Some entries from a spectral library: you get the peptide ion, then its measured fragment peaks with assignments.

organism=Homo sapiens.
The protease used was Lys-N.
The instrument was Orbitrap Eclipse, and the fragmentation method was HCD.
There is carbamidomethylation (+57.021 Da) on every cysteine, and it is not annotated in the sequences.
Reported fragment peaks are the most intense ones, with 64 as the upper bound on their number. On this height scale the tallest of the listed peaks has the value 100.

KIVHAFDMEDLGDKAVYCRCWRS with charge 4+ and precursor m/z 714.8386
120.081 32 imm(F)
129.102 100
183.149 18
209.104 15
229.023 41
237.136 27
406.225 17 b7^2+
519.904 17 y12^3+
557.600 35 y13^3+
593.767 20 y8^2+
594.281 15
595.950 13 y14^3+
596.623 25
624.988 13
629.285 31 y9^2+
630.030 12
630.288 31
654.801 13
662.686 15
672.007 13
673.555 12
679.354 12
682.642 13 y16^3+
693.324 49 y10^2+
693.692 12
697.182 14
698.375 13
701.392 12
706.371 20
710.374 21
711.344 21
722.365 12
730.374 14
750.848 26 y11^2+
766.671 21
766.912 16
770.356 14 y12-18^2+
779.355 92 y12^2+
793.673 16 y19^3+
794.372 17
810.922 15
811.431 25 b7
815.418 12
831.448 14
833.378 15
835.902 32 b15^2+
839.375 23 y20^3+
839.703 49 y20^3+ isotope
872.438 13
893.415 48 y14^2+
902.456 13
940.470 12
948.476 14
957.936 28 y15^2+
958.985 19
1015.510 17
1023.478 19
1081.475 21
1081.963 14
1154.498 19 y18^2+
1186.582 27
1187.564 24
1190.028 16 y19^2+
1190.530 38 y19^2+ isotope
Est. probability: 0.99

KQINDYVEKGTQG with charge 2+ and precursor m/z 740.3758
129.102 100
187.072 14 y2-17
204.097 22 y2
229.029 49
239.150 27 b2-18
240.134 40 b2-17
257.162 22 b2
297.654 13
355.988 13
370.243 18 b3
398.199 14
476.401 16
482.542 13
490.261 45 y5
599.318 17 b5
619.309 25 y6
703.361 13
718.373 13 y7
719.368 17
731.865 22 precursor-17^2+
844.434 15 b7-17
861.440 18 b7
862.453 22
990.496 33 b8
1110.516 39 y10
1111.498 17
1223.575 23 y11
1464.015 14
Est. probability: 0.99

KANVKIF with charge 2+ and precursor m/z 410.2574
120.081 43 imm(F)
129.102 100
130.050 3
132.101 9
148.060 3
155.118 6
166.086 49 y1
183.112 5 b2-17
186.087 11 internal AN
186.123 4 internal NV-28
197.165 5
200.139 3 b2
214.118 7 internal NV
228.169 9 internal VK
229.022 4
240.135 3
242.186 3 internal KI
269.161 3
279.171 11 y2
280.167 3
285.156 12 internal ANV
297.154 9 b3-17
305.207 8
310.200 5
313.720 12
314.182 4 b3
318.713 5 b6-18^2+
319.205 15 b6-17^2+
327.719 10 b6^2+
328.215 5
336.725 6
342.214 3 internal NVK
368.229 8
378.742 4
385.254 12 a4
387.256 6
393.237 2
396.224 19 b4-17
401.745 16 precursor-17^2+
407.264 11 y3
413.250 26 b4
430.273 5
455.297 12 internal NVKI
498.340 5
506.336 3 y4
508.328 6
524.318 8 b5-17
526.334 27
541.345 43 b5
551.289 5
576.243 7
620.378 9 y5
626.438 4 a6
636.420 11 b6-18
637.411 7
654.428 13 b6
661.332 2
672.437 6
673.422 3
674.383 2 y6-17
689.331 4
691.413 14 y6
692.394 5
833.418 5
Est. probability: 0.99